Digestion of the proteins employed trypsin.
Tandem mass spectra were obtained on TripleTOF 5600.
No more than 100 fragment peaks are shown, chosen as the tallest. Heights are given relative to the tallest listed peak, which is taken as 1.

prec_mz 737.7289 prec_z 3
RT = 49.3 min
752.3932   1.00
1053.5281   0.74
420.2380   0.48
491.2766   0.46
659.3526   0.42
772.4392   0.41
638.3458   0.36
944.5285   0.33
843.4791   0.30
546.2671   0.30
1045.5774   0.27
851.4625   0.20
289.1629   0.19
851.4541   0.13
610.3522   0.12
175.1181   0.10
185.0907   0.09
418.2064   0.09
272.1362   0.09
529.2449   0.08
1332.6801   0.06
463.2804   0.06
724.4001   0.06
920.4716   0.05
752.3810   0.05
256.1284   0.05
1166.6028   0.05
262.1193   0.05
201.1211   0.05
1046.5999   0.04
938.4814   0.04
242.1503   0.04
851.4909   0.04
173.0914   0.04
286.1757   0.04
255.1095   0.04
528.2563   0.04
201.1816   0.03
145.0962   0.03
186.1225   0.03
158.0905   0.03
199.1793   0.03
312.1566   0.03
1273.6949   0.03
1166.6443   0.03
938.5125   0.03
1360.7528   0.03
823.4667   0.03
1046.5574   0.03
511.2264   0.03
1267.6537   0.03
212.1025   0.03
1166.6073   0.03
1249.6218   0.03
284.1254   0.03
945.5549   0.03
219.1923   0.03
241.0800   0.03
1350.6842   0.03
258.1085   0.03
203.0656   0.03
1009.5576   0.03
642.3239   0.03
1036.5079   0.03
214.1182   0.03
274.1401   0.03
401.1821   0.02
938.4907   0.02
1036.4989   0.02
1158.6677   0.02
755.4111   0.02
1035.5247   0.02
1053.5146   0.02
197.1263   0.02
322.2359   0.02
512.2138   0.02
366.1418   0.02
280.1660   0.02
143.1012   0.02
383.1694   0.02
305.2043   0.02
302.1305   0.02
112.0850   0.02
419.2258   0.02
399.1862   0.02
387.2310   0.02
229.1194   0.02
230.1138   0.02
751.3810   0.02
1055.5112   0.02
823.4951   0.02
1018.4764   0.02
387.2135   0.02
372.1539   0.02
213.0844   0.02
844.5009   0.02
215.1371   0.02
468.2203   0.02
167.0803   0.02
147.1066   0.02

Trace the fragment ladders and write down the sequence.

Given a precursor m/z of 737.7289 and a charge of 3+, the neutral mass equals 2210.165 Da.

y series, read from the C-terminus, beginning at water plus a proton (19.018):
y1 175.1181: +156.1003 = R
y2 289.1629: +114.0448 = N
y3 418.2064: +129.0435 = E
y4 546.2671: +128.0607 = Q
y5 659.3526: +113.0855 = L/I
y6 772.4392: +113.0866 = L/I
y7 843.4791: +71.0399 = A
y8 944.5285: +101.0494 = T
y9 1045.5774: +101.0489 = T
y10 1158.6677: +113.0903 = L/I
y11 1273.6949: +115.0272 = D
Delta mass, final y ion to intact peptide (MH+): 937.48 = a gap (residues unknown)

b series read N-terminus first; origin at a proton (1.007):
b1 420.2380: +419.2307 = D with the terminal +304.21
b2 491.2766: +71.0386 = A
b3 638.3458: +147.0692 = F
b4 752.3932: +114.0474 = N
b5 851.4541: +99.0609 = V
b6 938.4907: +87.0366 = S
b7 1053.5146: +115.0239 = D
b8 1166.6028: +113.0882 = L/I
b9 1267.6537: +101.0509 = T

Spectrum assigned to [iTRAQ8plex]-DAFNVSDLTTALIQENR (calc. 2210.149 Da). These steps cannot tell L from I.

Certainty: firm
Peak annotations: internal TA-CO 145.0962, y1-NH3 158.0905, internal TA 173.0914, y1 175.1181, internal NV-CO 186.1225, internal SD 203.0656, internal NV 214.1182, internal DL 229.1194, internal QE-CO 230.1138, internal IQ 242.1503, internal TTA-H2O 256.1284, internal QE 258.1085, internal FN 262.1193, y2-NH3 272.1362, internal TTA 274.1401, internal TAL 286.1757, y2 289.1629, internal QEN 372.1539, y3-NH3 401.1821, y3 418.2064, b1 420.2380, a2 463.2804, b2 491.2766, y4-H2O 528.2563, y4-NH3 529.2449, y4 546.2671, a3 610.3522, b3 638.3458, y5-NH3 642.3239, y5 659.3526, a4 724.4001, b4 752.3932, y6-NH3 755.4111, y6 772.4392, a5 823.4667, y7 843.4791, b5 851.4541, b6-H2O 920.4716, b6 938.4907, y8 944.5285, b7-H2O 1035.5247, b7-NH3 1036.4989, y9 1045.5774, b7 1053.5146, y10 1158.6677, b8 1166.6028, b9-H2O 1249.6218, b9 1267.6537, y11 1273.6949, b10-H2O 1350.6842